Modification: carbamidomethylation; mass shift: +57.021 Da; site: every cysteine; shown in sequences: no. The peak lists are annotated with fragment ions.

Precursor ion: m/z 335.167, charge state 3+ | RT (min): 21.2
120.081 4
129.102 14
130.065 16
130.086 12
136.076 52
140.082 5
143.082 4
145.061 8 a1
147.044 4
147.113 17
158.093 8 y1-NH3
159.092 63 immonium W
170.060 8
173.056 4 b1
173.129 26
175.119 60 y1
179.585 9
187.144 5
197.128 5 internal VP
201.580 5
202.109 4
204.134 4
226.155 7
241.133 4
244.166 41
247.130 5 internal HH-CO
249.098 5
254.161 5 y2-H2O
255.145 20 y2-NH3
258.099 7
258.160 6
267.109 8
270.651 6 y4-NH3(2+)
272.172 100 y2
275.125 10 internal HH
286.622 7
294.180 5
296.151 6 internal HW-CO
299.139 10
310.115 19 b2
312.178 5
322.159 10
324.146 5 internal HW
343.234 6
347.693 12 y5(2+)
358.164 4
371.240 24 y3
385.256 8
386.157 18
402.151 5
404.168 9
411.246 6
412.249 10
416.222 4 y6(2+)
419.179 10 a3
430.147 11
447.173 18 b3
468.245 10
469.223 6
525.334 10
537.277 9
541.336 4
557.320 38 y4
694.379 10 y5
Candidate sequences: {"(+43.01)-EHHWVPR": "very strong"}
Molecular formula: C45H62N16O11; Calculated mass: 1002.4784 Da; Matched intensity: 51%; Cleavages seen: 6 of 6; Observed mass: 1002.479 Da

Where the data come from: Organism: Homo sapiens. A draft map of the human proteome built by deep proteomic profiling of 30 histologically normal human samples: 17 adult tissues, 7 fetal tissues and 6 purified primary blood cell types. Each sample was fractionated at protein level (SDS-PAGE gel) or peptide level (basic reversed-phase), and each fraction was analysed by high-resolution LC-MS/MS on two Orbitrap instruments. Sample conditions: clinical group: histologically normal; time: adult; material: CD4+ T cells; extract: basic reversed-phase peptide fractionation; method: basic reversed-phase fractionation, LTQ Orbitrap Elite; fraction: 17. Proteins were proteolysed with trypsin. The technique used to fragment the peptides was HCD.